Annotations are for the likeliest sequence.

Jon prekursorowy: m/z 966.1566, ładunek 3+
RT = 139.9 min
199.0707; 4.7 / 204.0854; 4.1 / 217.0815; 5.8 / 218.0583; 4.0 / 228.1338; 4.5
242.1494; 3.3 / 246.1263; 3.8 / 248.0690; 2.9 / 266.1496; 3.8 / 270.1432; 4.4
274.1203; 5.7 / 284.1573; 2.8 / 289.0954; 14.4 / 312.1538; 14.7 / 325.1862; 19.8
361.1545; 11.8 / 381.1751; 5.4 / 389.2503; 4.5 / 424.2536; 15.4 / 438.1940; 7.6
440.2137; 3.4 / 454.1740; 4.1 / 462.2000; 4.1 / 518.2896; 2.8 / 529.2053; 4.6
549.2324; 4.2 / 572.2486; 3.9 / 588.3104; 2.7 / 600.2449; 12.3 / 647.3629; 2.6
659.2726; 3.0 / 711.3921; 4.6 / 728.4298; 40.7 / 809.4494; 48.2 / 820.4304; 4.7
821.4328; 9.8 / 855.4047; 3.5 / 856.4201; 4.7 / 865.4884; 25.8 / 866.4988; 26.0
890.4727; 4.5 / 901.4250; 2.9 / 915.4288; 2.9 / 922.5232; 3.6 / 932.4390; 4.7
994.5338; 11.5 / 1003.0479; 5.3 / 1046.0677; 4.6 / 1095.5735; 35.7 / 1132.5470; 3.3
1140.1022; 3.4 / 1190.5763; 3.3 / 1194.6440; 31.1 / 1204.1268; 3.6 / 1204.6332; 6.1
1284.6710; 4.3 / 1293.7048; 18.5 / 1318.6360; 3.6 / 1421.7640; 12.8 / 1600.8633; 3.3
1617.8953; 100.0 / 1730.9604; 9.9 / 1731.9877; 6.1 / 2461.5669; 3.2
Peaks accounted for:
389.2503: y3 +LTR
518.2896: y4 +E
728.4298: y6 +PL
865.4884: y7 +H
994.5338: y8 +E
1095.5735: y9 +T
1194.6440: y10 +V
1293.7048: y11 +V
647.3629: y11 2+
1421.7640: y12 +Q
711.3921: y12 2+
1617.8953: y14 +PV
809.4494: y14 2+
1730.9604: y15 +L
922.5232: y16 2+ +L
1046.0677: y18 2+ +SC[Carbamidomethyl]
1140.1022: y20 2+ +ST
1204.1268: y22 2+ +GA
217.0815: b2 +ES
1600.8633: y14-NH3
199.0707: b2-H2O
312.1538: b3-H2O
529.2053: b5-H2O
600.2449: b6-H2O
218.0583: internal C[Carbamidomethyl]G
228.1338: internal VQ
246.1263: internal LC[Carbamidomethyl]-CO
248.0690: internal SC[Carbamidomethyl]
274.1203: internal LC[Carbamidomethyl]
289.0954: internal C[Carbamidomethyl]GA
325.1862: internal PVQ
361.1545: internal SLC[Carbamidomethyl]
424.2536: internal PVQV
462.2000: internal TSC[Carbamidomethyl]L
866.4988: y7 iso1
1204.6332: y22 2+ iso1
Candidate peptides: {"ESLC[Carbamidomethyl]GASTSC[Carbamidomethyl]LLPVQVVTEHPLELTR": "99%"}
PTMs: carbamidomethylation on C4 and carbamidomethylation on C10
Monoisotopic mass: 2895.4470 Da
Mass error: +0.3 ppm
Intensity explained: 82%
Protein: Protocadherin gamma-C5 (Pcdhgc5, Q91XW9)
Protein positions: 93-118
Taxon: Mus musculus
Measured neutral mass: 2895.448 Da
Residues the ladder does not order: E1-S2, L3-C4, G5-A6, S7-T8, S9-C10, P13-V14, P21-L22, L24-R26

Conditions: The sample was prepared from Mus musculus. The sample was digested using trypsin. Run on Q Exactive Plus, fragmented with HCD.